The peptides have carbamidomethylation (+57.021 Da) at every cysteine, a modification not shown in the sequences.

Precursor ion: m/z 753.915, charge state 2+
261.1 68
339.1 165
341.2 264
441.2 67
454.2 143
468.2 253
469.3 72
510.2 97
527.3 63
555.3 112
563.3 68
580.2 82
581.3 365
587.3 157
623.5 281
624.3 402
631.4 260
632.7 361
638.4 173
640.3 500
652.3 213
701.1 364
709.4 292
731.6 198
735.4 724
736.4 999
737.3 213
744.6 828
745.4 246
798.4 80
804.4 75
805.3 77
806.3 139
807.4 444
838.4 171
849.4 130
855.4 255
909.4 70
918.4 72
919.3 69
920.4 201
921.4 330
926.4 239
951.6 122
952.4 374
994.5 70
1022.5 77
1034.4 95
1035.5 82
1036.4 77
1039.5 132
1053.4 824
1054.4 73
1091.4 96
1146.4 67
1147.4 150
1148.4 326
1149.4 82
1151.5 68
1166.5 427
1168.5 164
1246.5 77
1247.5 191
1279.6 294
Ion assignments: 339.1 (y3 +SAR(+6.02)); 468.2 (y4 +E); 581.3 (y5 +L); 709.4 (y6 +Q); 838.4 (y7 +E); 952.4 (y8 +N); 1053.4 (y9 +T); 1166.5 (y10 +L); 1279.6 (y11 +L); 640.3 (y11²⁺); 341.2 (b3 +NIL); 454.2 (b4 +L); 555.3 (b5 +T); 798.4 (b7 +NE); 926.4 (b8 +Q); 1039.5 (b9 +L); 1168.5 (b10 +E); 563.3 (y5-H2O); 631.4 (y11-H2O²⁺); 652.3 (b6-NH3); 909.4 (b8-NH3); 1022.5 (b9-NH3); 1151.5 (b10-NH3); 744.6 (precursor-H2O²⁺); 469.3 (y4 M+1); 1054.4 (y9 M+1)
Peptide matches: {"NILLTNEQLESAR(+6.02)": "very high"}
Modified residues: a heavy SILAC label on R13 | Explained intensity: 46% | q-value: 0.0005 | Protein: Sideroflexin-1 (SFXN1, Q9H9B4) | Protein positions: 36-48 | Organism: Homo sapiens

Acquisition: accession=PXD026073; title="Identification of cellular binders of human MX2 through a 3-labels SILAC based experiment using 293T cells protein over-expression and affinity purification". The biological material was derived from Homo sapiens. Experimental condition: strain: 293T; material: cell lysate; extract: streptavidin affinity purification. The protein sample was treated with trypsin for digestion. Instrument used: LTQ Orbitrap Velos. Fragments were measured at unit resolution, so match them within 0.5 m/z.